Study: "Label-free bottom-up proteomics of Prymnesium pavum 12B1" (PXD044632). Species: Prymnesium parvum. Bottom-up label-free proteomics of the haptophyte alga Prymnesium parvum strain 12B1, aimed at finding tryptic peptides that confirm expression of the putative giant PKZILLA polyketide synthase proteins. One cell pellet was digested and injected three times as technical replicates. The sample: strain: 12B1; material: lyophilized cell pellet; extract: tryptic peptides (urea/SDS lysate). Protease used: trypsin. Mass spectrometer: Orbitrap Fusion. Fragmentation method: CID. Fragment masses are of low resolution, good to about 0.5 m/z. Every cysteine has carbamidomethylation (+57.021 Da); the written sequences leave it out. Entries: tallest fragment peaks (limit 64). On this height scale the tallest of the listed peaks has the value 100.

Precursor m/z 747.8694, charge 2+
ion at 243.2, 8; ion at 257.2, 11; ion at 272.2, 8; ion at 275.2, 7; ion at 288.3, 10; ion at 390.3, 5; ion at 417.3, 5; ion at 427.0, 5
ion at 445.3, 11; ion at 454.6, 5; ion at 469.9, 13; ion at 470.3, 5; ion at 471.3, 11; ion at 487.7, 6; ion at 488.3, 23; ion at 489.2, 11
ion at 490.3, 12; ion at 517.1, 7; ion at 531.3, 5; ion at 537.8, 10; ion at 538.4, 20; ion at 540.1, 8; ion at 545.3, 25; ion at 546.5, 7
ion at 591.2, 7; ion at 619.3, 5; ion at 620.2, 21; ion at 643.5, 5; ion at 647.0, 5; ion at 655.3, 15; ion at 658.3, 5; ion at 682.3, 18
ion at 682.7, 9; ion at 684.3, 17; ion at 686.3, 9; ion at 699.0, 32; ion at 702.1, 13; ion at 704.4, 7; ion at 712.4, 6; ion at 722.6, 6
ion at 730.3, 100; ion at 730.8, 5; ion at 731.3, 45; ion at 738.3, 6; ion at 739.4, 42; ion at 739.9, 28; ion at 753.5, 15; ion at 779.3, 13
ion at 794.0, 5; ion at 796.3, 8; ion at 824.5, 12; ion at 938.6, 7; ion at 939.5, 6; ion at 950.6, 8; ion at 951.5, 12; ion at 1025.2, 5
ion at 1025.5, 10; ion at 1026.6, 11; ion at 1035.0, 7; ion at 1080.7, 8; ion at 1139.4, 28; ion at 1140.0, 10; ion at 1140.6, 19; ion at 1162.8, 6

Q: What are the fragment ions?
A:
| m/z | ion |
|---|---|
| 288.3 | y2 |
| 545.3 | y4 |
| 682.3 | y5 |
| 753.5 | y6 |
| 824.5 | y7 |
| 938.6 | y8 |
| 469.9 | y8++ |
| 1025.5 | y9 |
| 1139.4 | y10 |
| 655.3 | y12++ |
| 712.4 | y13++ |
| 257.2 | b3 |
| 470.3 | b5 |
| 950.6 | b10 |
| 796.3 | b9-NH3 |
| 739.4 | parent-H2O++ |

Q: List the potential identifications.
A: {"ANAVNSNAAHEQLR": "99%"}

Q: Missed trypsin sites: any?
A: Missed cleavages: none.

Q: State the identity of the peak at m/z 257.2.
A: Assignment for m/z 257.2: b3, i.e. the first 3 residues (ANA), charge 1+.

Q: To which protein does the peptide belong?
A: Uncharacterized protein (AB1Y20_011194, A0AB34INW5), residues 1723 to 1736.